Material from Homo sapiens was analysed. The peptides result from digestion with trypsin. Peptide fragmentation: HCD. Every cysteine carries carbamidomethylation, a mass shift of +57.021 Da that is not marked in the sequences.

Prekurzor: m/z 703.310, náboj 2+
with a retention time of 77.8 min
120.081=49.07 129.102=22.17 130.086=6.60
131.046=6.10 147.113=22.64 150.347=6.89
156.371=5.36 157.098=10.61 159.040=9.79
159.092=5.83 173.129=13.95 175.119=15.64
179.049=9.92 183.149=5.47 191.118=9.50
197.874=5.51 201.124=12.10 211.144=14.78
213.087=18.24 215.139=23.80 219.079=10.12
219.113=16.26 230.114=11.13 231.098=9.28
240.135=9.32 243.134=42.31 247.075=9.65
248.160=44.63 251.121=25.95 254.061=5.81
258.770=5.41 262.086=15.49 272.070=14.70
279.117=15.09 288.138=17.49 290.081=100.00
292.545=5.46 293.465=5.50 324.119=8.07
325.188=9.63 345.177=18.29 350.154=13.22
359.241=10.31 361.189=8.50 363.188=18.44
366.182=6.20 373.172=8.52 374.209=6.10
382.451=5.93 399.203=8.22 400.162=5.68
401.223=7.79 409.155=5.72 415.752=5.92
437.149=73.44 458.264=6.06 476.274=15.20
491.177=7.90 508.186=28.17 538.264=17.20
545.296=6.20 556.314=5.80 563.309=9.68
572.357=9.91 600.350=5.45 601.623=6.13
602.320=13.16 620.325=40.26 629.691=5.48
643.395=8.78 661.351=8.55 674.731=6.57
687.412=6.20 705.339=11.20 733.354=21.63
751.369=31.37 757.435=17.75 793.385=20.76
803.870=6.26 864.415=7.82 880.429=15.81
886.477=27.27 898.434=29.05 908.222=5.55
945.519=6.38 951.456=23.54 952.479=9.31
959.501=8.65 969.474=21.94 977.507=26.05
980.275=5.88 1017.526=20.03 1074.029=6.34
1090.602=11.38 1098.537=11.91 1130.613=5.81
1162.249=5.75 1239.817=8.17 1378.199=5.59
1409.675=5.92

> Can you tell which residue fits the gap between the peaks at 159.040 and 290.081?
Gap 131.041: methionine (M), residue mass 131.040.

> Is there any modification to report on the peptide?
Modified: yes (carbamylation on the N-terminus).

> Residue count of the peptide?
Residue count: 12.

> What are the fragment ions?
y(1) 147.113; y(2) 248.160; y(3) 363.188; y(4) 476.274; y(5) 563.309; y(6) 620.325; y(7) 751.369; y(8) 898.434; y(9) 969.474; b(1) 159.040; b(2) 290.081; b(3) 437.149; b(4) 508.186; y(1)-H2O 129.102; y(1)-NH3 130.086; y(3)-H2O 345.177; y(4)-H2O 458.264; y(5)-H2O 545.296; y(6)-H2O 602.320; y(7)-H2O 733.354; y(8)-H2O 880.429; y(9)-H2O 951.456; y(10)-H2O 1098.537; b(2)-H2O 272.070; a(1) 131.046; a(2) 262.086; a(3) 409.155; SL-CO internal 173.129; FA-CO internal 191.118; SL internal 201.124; FA internal 219.113; MF-CO internal 251.121; MF internal 279.117; MFA internal 350.154; FAF internal 366.182; GSLD internal 373.172; Imm-F 120.081

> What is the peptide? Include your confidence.
(+43.01)-DMFAFMGSLDTK (prob. 0.99)